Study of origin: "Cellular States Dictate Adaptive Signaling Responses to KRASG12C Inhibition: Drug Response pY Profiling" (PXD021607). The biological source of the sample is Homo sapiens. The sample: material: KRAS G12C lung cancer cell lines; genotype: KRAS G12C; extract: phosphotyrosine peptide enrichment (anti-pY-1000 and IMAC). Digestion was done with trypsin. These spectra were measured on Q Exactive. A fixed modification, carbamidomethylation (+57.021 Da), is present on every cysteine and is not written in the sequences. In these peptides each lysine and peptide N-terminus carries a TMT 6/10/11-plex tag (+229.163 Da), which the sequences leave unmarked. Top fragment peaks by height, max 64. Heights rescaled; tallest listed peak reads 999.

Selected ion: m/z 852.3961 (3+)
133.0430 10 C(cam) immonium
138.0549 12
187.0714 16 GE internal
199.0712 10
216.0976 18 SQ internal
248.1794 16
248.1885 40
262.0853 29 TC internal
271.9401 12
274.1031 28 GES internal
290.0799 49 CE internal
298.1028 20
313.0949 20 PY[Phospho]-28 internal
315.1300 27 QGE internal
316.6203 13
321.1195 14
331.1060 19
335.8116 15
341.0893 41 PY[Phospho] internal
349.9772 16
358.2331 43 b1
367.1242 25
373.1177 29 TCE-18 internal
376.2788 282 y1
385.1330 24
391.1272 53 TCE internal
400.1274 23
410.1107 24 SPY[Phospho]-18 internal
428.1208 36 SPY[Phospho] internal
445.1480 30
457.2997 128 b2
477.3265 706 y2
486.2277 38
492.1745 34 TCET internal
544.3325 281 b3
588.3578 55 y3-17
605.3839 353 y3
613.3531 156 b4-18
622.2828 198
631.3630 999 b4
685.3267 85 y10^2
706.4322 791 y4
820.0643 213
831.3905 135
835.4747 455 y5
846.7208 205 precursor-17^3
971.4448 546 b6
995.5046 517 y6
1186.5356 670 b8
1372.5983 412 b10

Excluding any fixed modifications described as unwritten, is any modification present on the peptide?
Yes, specifically phosphorylation on Y6.

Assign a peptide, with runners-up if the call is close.
QVSSPY[Phospho]SQGESTCETQTK
Conf.: 0.99

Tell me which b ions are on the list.
b1, b2, b3, b4, b6, b8 and b10.